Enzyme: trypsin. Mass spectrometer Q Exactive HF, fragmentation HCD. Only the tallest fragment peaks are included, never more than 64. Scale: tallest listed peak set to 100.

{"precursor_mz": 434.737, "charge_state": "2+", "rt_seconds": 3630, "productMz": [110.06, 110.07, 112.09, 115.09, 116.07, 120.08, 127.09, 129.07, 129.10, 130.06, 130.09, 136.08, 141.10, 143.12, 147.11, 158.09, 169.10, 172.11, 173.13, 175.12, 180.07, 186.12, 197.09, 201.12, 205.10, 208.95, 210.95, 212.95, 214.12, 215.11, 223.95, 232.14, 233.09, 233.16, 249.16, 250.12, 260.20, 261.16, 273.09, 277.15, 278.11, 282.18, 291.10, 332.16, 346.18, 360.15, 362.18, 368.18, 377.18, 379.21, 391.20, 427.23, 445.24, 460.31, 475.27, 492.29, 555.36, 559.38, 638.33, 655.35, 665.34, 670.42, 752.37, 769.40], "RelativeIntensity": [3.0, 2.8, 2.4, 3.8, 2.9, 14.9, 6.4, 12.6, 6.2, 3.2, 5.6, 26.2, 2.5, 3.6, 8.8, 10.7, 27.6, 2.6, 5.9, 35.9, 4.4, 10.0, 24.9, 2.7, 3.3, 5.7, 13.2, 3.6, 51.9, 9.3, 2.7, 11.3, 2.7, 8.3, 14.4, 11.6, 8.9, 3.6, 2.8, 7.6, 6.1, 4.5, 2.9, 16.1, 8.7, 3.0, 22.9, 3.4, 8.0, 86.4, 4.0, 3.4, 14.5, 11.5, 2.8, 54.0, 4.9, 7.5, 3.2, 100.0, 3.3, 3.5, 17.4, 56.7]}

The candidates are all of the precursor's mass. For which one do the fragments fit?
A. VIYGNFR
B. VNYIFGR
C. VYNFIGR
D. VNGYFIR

B = VNYIFGR.

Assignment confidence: 99%
Fragment assignments: y5 at 655.35, y3 at 379.21, y6 at 769.40, y4 at 492.29, b2 at 214.12, y1 at 175.12, Imm-Y at 136.08, b2-NH3 at 197.09, y3-NH3 at 362.18, y6-NH3 at 752.37, Imm-F at 120.08, int YI-CO at 249.16, int NY-CO at 250.12, y2 at 232.14, y1-NH3 at 158.09, a2 at 186.12, y2-NH3 at 215.11, int IF-CO at 233.16, b3 at 377.18, int YI at 277.15, int NY at 278.11, int NYI at 391.20, int IF at 261.16, int FG at 205.10, y5-NH3 at 638.33, b3-NH3 at 360.15, y4-NH3 at 475.27, Imm-R-NH3 at 112.09